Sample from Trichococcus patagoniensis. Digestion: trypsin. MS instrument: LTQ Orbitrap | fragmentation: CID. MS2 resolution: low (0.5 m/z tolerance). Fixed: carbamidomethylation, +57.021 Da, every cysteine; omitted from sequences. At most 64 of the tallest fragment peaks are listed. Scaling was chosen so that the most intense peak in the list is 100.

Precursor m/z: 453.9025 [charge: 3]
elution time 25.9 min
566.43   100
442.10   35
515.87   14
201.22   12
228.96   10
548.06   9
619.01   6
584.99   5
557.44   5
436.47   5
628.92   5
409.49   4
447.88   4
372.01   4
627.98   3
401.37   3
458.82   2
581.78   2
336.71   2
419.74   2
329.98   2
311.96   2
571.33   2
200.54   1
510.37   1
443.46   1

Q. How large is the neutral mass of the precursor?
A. Computed: 1358.686 Da. Method: (m/z − 1.00728) × 3.

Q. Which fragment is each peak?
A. [(566.43, "y9^2"), (515.87, "y8^2"), (201.22, "a2"), (228.96, "b2"), (557.44, "y9-H2O^2")]

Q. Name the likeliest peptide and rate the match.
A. DLTNDELDRIR [confident, 99%]

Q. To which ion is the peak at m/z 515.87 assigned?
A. The signal at m/z 515.87 is annotated y8^2: the last 8 residues (NDELDRIR), charge 2+.

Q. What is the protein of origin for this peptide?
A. Small ribosomal subunit protein uS13 (rpsM, A0A2T5IP93), residues 47 to 57.

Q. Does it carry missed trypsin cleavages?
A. Yes; the enzyme missed 1, after R9.